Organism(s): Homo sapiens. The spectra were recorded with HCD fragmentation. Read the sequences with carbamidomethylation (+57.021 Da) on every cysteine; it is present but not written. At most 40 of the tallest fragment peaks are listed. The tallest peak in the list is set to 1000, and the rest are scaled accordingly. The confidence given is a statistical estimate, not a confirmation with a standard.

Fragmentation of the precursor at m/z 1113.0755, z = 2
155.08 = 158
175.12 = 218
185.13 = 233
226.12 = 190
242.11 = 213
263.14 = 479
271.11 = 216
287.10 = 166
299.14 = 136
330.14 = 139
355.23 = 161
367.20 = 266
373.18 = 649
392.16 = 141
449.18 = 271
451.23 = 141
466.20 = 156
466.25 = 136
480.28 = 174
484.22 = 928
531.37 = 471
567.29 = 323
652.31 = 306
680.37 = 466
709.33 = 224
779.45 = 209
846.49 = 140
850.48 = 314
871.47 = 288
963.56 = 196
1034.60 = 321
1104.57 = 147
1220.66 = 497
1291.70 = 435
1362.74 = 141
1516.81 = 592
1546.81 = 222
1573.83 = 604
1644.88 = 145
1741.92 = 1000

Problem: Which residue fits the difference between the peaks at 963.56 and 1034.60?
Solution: The observed gap, 71.04, agrees with the residue mass of alanine (A), 71.04.

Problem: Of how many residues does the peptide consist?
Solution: 25 residues long.

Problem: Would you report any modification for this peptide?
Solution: No, none to report.

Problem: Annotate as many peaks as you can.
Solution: [(1741.92, "y19"), (484.22, "b6"), (1573.83, "y17"), (1516.81, "y16"), (1220.66, "y12"), (680.37, "y6"), (1291.70, "y13"), (567.29, "y5"), (1034.60, "y10"), (850.48, "y8"), (652.31, "b8"), (871.47, "y19++"), (185.13, "int(AL)"), (709.33, "b9"), (175.12, "y1"), (242.11, "b3"), (963.56, "y9"), (226.12, "int(QP)"), (355.23, "int(ALAV)"), (155.08, "b2"), (466.20, "b6-H2O"), (1104.57, "prec-NH3++"), (1644.88, "y18"), (1362.74, "y14"), (451.23, "int(PAGPGA)"), (330.14, "int(SGGQ)"), (299.14, "b4")]

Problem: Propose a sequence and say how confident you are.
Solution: PGSGGQPAGPGAAGEALAVLTSFGR
Est. probability: 99%

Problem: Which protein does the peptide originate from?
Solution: Extended synaptotagmin-1 (ESYT1, Q9BSJ8), residues 36 to 60.